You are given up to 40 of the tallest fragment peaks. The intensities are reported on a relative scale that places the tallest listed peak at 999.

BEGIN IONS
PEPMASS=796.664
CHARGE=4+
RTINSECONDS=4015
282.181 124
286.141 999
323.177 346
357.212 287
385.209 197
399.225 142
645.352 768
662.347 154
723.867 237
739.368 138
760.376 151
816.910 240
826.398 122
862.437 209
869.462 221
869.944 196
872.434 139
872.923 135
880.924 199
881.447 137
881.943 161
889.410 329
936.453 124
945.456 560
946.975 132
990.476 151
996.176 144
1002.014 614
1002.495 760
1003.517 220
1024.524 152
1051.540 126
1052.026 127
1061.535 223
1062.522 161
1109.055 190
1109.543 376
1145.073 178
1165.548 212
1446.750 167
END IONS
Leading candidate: VVSMDKNLHPLNELFPLAYIEDPKMNR (confidence 90%)
Mods: none
Calculated mass: 3182.6257 Da
Intensity explained: 35%
Bonds covered: 8 of 26
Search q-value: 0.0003
Peak labels: 282.181 internal PLA; 323.177 y5++; 645.352 y5; 723.867 y12++; 739.368 b13++; 760.376 y6; 869.462 b15++; 889.410 y7; 1002.495 y8; 1024.524 b9; 1165.548 y9; 1446.750 y12
Probably mixed in: VADVLEQSLEELAQAESKDQGK, charge 3, m/z 796.40; its peaks: 286.141 b3; 385.209 b4; 662.347 y6; 990.476 y9

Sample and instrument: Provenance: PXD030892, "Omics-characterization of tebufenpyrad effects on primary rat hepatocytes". The sample originates from Rattus norvegicus. Proteolysis: trypsin. Instrument for these spectra: Q Exactive.